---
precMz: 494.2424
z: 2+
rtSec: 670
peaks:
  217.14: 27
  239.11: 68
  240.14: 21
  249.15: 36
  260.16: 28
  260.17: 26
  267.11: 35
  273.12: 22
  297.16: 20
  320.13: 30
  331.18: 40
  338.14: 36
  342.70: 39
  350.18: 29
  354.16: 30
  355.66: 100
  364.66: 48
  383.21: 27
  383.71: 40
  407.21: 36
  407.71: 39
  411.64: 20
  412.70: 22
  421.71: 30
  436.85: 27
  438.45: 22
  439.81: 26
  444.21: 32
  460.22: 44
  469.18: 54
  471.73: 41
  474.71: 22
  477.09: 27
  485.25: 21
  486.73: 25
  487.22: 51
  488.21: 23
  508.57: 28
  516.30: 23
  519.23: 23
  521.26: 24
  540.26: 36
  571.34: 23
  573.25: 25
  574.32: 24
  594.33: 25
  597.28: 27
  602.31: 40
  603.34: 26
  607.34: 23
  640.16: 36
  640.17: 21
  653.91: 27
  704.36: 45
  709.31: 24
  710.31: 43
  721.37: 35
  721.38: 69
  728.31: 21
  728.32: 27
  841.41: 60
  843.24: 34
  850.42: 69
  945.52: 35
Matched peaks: {"239.11": "a2", "260.16": "y2", "267.11": "b2", "320.13": "b3-H2O", "331.18": "AMK internal", "338.14": "b3", "355.66": "b6-H2O^2", "364.66": "b6^2", "460.22": "EAMK internal", "469.18": "b4", "597.28": "b5", "704.36": "y6-NH3", "710.31": "b6-H2O", "721.38": "y6", "728.32": "b6", "841.41": "b7", "850.42": "y7"}
Sequence: HEAMKMLQ
How sure: 99%
Modifications: none
Mass error: +2.5 ppm
Matched intensity: 38%
Species: Mus musculus

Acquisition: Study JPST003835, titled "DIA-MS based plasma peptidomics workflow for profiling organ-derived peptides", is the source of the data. Sample species: Mus musculus. Recorded for this sample: material: cerebellum; extract: endogenous peptide extract. No protease was added before measurement. Instrument used: timsTOF HT.